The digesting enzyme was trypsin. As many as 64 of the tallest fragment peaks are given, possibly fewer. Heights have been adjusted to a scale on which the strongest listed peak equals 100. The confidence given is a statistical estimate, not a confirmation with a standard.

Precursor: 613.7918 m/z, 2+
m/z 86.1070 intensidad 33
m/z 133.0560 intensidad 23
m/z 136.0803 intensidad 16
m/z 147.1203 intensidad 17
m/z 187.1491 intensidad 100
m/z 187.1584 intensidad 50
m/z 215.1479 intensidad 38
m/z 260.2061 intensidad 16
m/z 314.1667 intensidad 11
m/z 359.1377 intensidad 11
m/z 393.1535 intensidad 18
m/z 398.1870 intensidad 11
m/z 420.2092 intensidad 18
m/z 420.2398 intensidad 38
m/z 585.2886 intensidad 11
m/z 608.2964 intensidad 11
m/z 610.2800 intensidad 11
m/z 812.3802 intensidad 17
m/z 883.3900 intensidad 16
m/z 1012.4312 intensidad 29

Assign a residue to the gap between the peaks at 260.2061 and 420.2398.
That is a gap of 160.0337, so it matches cysteine (C) with carbamidomethylation (residue mass 160.0306).

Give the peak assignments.
147.12: y1 +K, 260.21: y2 +I, 420.24: y3 +C(+57.02), 812.38: y6 +YND, 883.39: y7 +A, 1012.43: y8 +E, 215.15: b2 +TL, 398.19: y6-NH3++, 187.15: a2, 393.15: YND internal, 136.08: Y immonium

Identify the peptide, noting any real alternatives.
* TLEAYNDC(+57.02)IK (prob. 99%)

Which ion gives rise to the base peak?
m/z 187.1491 represents a2, namely the first 2 residues (TL), charge 1+, minus CO.

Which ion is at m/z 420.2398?
m/z 420.2398 represents y3, namely the last 3 residues (CIK), charge 1+.

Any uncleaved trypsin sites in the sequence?
No site was missed.

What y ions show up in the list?
y1, y2, y3, y6, y7 and y8.